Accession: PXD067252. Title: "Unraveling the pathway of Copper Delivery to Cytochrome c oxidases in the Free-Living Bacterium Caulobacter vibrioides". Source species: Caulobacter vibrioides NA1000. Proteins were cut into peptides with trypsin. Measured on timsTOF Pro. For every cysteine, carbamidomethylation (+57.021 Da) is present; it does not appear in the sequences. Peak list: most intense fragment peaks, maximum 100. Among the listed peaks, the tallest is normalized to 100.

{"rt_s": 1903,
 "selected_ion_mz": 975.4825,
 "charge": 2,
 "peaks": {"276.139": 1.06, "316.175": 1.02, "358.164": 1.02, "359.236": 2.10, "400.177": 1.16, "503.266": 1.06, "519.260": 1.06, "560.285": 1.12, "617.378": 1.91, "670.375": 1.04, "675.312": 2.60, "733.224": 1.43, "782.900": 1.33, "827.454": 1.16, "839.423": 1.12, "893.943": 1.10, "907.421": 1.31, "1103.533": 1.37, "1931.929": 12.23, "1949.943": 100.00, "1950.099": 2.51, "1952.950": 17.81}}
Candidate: FQNLGDGTYNHSGSLAIR [80%]; alternatively something unlisted [20%]
Precursor neutral mass: 1948.950 Da
Peak labels:
- 276.139: b2
- 359.236: y3
- 503.266: b4
- 560.285: b5
- 675.312: b6
- 1949.943: parent